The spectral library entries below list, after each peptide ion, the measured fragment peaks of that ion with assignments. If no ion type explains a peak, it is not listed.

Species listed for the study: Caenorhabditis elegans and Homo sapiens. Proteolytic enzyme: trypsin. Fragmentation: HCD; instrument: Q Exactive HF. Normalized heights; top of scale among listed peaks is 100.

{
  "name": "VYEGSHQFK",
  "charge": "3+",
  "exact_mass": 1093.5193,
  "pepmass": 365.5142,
  "mzs": [84.045,84.081,101.072,102.056,110.072,120.081,129.103,130.087,136.076,147.113,169.061,187.072,225.099,235.144,264.110,265.118,280.153,282.119,293.113,294.181,323.669,352.178,353.158,392.171,404.228,405.213,407.696,410.179,416.698,422.240,498.234,559.297,646.331,703.355,832.402],
  "intensities": [5,11,2,6,8,6,13,9,100,12,2,1,1,12,1,20,3,3,4,5,2,4,2,1,4,5,9,9,1,3,1,4,1,10,4],
  "ann": ["Imm-E-H2O","Imm-K-NH3","Imm-Q","Imm-E","Imm-H","Imm-F","y1-H2O","y1-NH3","Imm-Y","y1","int(EG-H2O)","int(EG)","int(SH)","a2","int(GSH-H2O)","int(YE-CO)","y4++","int(GSH)","int(YE)","y2","y5++","y6++","int(SHQ)","b7-H2O++","y3-H2O","y3-NH3","y7-H2O++","int(GSHQ)","y7++","y3","y8++","y4","y5","y6","y7"]
}
How sure: almost certain, 99%